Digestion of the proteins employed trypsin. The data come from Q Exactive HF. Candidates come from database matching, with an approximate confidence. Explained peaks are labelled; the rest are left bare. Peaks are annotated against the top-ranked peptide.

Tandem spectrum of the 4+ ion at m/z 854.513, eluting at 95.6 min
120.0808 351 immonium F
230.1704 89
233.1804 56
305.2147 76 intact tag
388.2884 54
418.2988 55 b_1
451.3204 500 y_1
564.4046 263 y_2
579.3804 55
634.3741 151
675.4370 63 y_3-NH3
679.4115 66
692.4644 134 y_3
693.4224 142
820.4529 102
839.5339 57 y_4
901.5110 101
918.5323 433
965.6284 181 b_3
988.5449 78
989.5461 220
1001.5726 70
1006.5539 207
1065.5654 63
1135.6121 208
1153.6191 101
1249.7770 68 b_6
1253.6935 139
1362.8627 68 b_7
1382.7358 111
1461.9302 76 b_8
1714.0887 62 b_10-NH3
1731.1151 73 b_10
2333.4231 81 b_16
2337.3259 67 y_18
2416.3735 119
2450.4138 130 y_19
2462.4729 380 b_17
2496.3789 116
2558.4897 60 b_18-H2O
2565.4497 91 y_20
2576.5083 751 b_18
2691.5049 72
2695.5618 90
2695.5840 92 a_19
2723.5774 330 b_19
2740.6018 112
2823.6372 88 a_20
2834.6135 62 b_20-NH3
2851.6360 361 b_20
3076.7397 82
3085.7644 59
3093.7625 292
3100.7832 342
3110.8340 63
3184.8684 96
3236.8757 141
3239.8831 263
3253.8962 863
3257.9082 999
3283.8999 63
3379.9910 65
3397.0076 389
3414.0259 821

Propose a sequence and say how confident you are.
#1 (tmtpro)-LK(tmtpro)DLGNLVLRPFGLSTENFQIK(tmtpro) [firm, 99%]
Another precursor seems to contribute: (tmtpro)-TIDWVSFVEIM(ox)PQNQK(tmtpro)/3 at m/z 853.80, with y_2 579.3804, b_3 634.3741, y_3 693.4224, b_4 820.4529, y_5 918.5323, b_6 1006.5539, y_6 1065.5654, b_7 1153.6191